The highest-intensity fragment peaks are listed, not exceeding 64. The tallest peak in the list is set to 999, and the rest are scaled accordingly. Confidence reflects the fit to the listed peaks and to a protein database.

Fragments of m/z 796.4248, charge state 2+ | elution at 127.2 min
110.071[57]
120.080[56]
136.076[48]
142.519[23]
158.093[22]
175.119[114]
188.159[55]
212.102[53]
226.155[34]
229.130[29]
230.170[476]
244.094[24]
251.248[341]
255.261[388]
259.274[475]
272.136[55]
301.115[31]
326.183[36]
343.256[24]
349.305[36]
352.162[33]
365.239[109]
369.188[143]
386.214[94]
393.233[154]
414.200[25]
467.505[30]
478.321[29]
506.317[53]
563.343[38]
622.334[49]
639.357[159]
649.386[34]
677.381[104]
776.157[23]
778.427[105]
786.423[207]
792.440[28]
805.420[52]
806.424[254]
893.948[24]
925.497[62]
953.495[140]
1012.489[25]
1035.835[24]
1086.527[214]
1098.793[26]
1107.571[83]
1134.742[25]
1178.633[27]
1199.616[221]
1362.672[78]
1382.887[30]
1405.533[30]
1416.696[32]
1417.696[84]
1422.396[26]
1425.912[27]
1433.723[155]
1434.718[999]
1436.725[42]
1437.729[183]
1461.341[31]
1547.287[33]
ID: (+229.16)-YIGNEFPGVPNR
Probability: 0.99
Mods: a TMT 6/10/11-plex tag on the N-terminus; Monoisotopic mass: 1590.8357 Da; Matched intensity: 46%; Backbone bonds with an ion: 9 of 11; From protein: Matrix metalloproteinase-14 (Membrane-inserted) (MGAL_10B064187, A0A8B6GWE8); Location: 429-440; Organism: Mytilus galloprovincialis; Measured neutral mass: 1590.835 Da; Order not shown by the fragments: P7-G8, P10-N11
Identified fragments: 120.08 imm. F | 136.08 imm. Y | 158.09 y1-NH3 | 175.12 y1 | 230.17 tag ion | 272.14 y2-NH3 | 301.12 internal GNE | 365.24 a1 | 369.19 y3-NH3 | 386.21 y3 | 393.23 b1 | 414.20 internal IGNE | 478.32 a2 | 506.32 b2 | 563.34 b3 | 622.33 y6-NH3 | 639.36 y6 | 649.39 a4 | 677.38 b4 | 778.43 a5 | 786.42 y7 | 806.42 b5 | 925.50 a6 | 953.50 b6 | 1012.49 y9-NH3 | 1086.53 y10 | 1107.57 b8 | 1199.62 y11

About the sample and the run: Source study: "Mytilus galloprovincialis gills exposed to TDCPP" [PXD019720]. Sample origin: Mytilus galloprovincialis. Sample details: run type: fraction series; material: gills; mixed conditions: control, solvent control (acetone) and TDCPP 10 µg/L at 7 and 28 days; extract: high pH reversed-phase peptide fraction; fraction: fraction 5. The digest was prepared with trypsin. The instrument in this experiment was LTQ Orbitrap Elite.